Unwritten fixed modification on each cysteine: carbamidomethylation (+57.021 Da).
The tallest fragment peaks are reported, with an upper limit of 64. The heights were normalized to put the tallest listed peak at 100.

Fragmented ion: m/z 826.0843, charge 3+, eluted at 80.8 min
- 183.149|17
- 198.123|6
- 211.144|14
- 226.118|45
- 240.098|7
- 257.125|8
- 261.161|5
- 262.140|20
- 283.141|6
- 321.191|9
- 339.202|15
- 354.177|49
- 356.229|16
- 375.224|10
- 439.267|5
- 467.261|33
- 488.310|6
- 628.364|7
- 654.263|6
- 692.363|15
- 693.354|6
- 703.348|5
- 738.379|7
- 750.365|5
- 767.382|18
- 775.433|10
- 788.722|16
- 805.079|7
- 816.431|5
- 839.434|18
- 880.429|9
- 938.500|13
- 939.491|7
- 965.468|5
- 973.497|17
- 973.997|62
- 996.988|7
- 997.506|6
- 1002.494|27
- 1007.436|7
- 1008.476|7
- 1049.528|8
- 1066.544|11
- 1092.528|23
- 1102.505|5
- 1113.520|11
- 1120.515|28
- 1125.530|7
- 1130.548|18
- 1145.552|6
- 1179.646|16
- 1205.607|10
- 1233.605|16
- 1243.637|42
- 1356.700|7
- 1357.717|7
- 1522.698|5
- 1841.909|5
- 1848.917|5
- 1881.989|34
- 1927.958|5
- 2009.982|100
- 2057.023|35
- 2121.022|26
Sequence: LPQQPGQM(+15.99)SHILQYFGM(+15.99)LLDK
Estimated probability: 0.99
Modified residues: oxidation on M8 and oxidation on M17; Chemical formula: C111H174N28O32S2; Monoisotopic mass: 2475.2290 Da; Precursor error: +0.8 ppm; Share of listed intensity explained: 65%; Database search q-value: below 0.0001; Source protein: Clathrin heavy chain (SMACR_05963, A0A8S8ZQY1); Protein positions: 407-427; Organism: Sordaria macrospora; Precursor neutral mass: 2475.231 Da; Order not fixed by the main ion series: L1-P2, P5-H10, D20-K21
Explained peaks:
- 183.149|17 "a2"
- 198.123|6 "int PQ-CO"
- 211.144|14 "b2"
- 226.118|45 "int PQ"
- 240.098|7 "unknown"
- 257.125|8 "int QQ"
- 261.161|5 "unknown"
- 262.140|20 "y2"
- 283.141|6 "int QPG"
- 321.191|9 "b3-H2O"
- 339.202|15 "b3"
- 354.177|49 "int PQQ"
- 356.229|16 "unknown"
- 375.224|10 "y3"
- 439.267|5 "a4"
- 467.261|33 "b4"
- 488.310|6 "y4"
- 628.364|7 "y6-CH4SO"
- 654.263|6 "int PGQM(+15.99)SH"
- 692.363|15 "y6"
- 693.354|6 "unknown"
- 703.348|5 "unknown"
- 738.379|7 "unknown"
- 750.365|5 "unknown"
- 767.382|18 "unknown"
- 775.433|10 "y7-CH4SO"
- 788.722|16 "unknown"
- 805.079|7 "unknown"
- 816.431|5 "unknown"
- 839.434|18 "y7"
- 880.429|9 "unknown"
- 938.500|13 "y8-CH4SO"
- 939.491|7 "unknown"
- 965.468|5 "unknown"
- 973.497|17 "unknown"
- 973.997|62 "unknown"
- 996.988|7 "y17-NH3++"
- 997.506|6 "unknown"
- 1002.494|27 "y8"
- 1007.436|7 "unknown"
- 1008.476|7 "unknown"
- 1049.528|8 "unknown"
- 1066.544|11 "unknown"
- 1092.528|23 "a10"
- 1102.505|5 "b10-H2O"
- 1113.520|11 "y9-NH3"
- 1120.515|28 "b10"
- 1125.530|7 "unknown"
- 1130.548|18 "y9"
- 1145.552|6 "unknown"
- 1179.646|16 "y10-CH4SO"
- 1205.607|10 "a11"
- 1233.605|16 "b11"
- 1243.637|42 "y10"
- 1356.700|7 "unknown"
- 1357.717|7 "unknown"
- 1522.698|5 "unknown"
- 1841.909|5 "b16"
- 1848.917|5 "unknown"
- 1881.989|34 "unknown"
- 1927.958|5 "unknown"
- 2009.982|100 "y17"
- 2057.023|35 "unknown"
- 2121.022|26 "y18-NH3"

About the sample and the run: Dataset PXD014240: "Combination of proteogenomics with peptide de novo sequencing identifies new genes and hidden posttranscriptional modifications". The sample is from Sordaria macrospora. The sample: strain: R19027 (wild type); genotype: wild type; genome: PRJNA391581; material: mycelium; time: 7 days; medium: BMM liquid medium; method: trypsin digestion, pH 8. Digestion was done with trypsin.